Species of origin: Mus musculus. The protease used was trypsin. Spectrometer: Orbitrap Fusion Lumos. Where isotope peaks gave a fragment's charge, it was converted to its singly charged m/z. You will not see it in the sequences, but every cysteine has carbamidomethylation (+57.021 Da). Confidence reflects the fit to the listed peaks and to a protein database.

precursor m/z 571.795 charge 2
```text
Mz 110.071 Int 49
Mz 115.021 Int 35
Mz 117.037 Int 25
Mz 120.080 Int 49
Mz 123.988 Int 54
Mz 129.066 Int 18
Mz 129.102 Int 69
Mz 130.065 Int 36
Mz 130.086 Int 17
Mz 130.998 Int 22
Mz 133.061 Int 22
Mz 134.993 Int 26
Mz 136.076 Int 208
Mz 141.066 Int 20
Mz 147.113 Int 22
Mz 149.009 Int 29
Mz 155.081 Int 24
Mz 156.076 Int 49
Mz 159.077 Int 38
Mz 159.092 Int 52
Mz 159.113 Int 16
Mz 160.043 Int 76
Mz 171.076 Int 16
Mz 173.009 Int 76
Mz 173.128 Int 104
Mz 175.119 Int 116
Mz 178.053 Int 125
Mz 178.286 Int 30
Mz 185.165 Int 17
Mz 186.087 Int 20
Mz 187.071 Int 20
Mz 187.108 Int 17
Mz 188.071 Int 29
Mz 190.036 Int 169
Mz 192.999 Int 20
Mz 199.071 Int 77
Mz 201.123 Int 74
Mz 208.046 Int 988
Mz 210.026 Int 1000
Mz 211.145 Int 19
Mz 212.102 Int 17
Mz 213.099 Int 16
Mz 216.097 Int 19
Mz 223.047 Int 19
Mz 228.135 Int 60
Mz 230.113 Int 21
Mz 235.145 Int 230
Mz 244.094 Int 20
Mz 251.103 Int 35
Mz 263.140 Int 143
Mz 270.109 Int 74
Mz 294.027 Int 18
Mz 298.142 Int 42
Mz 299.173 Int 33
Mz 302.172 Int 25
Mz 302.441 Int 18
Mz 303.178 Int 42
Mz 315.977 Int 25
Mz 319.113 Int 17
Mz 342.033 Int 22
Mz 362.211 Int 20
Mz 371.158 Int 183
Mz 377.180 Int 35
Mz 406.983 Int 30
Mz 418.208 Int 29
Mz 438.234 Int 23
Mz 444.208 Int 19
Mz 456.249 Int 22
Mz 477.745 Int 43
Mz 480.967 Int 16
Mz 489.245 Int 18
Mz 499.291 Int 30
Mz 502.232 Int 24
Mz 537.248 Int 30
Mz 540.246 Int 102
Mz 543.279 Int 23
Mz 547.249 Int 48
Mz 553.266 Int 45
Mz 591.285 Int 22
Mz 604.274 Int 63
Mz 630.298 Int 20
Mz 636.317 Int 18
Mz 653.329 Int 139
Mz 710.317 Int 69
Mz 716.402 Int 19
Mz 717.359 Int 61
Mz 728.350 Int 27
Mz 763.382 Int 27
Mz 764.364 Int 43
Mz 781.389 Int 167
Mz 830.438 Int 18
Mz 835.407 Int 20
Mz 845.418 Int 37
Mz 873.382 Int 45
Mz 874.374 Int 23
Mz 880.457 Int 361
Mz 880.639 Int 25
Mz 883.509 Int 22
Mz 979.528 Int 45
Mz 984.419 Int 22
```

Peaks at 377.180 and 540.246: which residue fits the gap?
They sit 163.066 apart, and that matches tyrosine (Y) (residue mass 163.063).

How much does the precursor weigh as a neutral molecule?
1141.575 Da, from (m/z − 1.00728) × 2.

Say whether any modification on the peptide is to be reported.
No modification to report.

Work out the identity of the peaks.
{"y1 +R": 175.119, "y3 +SD": 377.180, "y4 +Y": 540.246, "y5 +L": 653.329, "y6 +Q": 781.389, "y7 +V": 880.457, "y8 +V": 979.528, "b2 +YV": 263.140, "b3 +V": 362.211, "y6-H2O": 763.382, "y6-NH3": 764.364, "a2": 235.145, "immonium Y": 136.076}

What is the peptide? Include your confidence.
YVVQLYSDR - high, 99%

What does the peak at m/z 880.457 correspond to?
That's y7 at m/z 880.457, in other words the last 7 residues (VQLYSDR), charge 1+.

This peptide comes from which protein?
Polynucleotide 5'-hydroxyl-kinase NOL9 (Nol9, Q3TZX8), residues 446 to 454.

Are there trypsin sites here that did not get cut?
No missed sites.